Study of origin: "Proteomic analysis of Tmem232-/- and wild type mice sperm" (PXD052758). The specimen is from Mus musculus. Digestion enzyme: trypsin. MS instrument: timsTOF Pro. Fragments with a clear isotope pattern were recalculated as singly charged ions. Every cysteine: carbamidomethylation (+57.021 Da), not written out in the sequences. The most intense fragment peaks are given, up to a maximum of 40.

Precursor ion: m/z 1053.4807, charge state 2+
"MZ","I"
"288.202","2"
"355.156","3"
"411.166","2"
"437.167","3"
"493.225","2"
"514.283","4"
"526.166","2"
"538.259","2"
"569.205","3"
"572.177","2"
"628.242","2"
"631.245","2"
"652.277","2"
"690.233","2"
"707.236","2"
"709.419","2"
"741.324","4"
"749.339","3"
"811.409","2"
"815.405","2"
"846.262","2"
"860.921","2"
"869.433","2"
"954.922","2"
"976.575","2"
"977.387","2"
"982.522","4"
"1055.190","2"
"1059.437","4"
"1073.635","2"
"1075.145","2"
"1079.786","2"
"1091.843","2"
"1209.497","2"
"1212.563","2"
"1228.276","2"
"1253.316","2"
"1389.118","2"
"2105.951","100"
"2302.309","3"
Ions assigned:
288.20 → y2
572.18 → b5
709.42 → y6
811.41 → y13^2
846.26 → b7-H2O
869.43 → y7
977.39 → b8
982.52 → y8
2105.95 → precursor
Best hit: (pyro)-QEEDSYEIFICHANVIR (strong, 90%)
Calculated mass: 2104.9524 Da; Precursor mass error: -2.6 ppm; Protein match: Serine/threonine-protein phosphatase PGAM5, mitochondrial (Pgam5, Q8BX10); Location: 218-234; Species: Mus musculus; Measured neutral mass: 2104.947 Da; Order taken from the database: Q1-D4, Y6-I8, H12-V15, I16-R17